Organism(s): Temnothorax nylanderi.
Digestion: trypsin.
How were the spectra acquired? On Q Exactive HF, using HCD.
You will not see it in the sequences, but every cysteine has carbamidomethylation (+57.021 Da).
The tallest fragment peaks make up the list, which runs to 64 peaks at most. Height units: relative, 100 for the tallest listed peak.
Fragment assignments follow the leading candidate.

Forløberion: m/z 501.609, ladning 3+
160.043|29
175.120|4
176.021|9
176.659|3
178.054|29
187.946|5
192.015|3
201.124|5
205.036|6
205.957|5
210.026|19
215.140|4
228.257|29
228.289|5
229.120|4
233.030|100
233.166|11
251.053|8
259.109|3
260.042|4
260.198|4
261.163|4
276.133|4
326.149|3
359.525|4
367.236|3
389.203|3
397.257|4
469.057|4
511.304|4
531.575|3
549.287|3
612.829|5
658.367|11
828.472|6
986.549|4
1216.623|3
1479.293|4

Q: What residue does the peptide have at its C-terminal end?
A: Lysine, written K.

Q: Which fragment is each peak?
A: {"a_2": 233.166, "y_5": 658.367, "y_7": 828.472, "y_11-18^2+": 612.829, "y_2": 260.198, "y_9": 986.549, "b_2": 261.163, "y_3": 397.257, "y_4": 511.304, "y_10-17^2+": 549.287}

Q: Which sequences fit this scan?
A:
  LFQQSAGIFNHLK, probability 99%

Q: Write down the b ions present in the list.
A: b2.

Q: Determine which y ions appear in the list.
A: y2, y3, y4, y5, y7 and y9.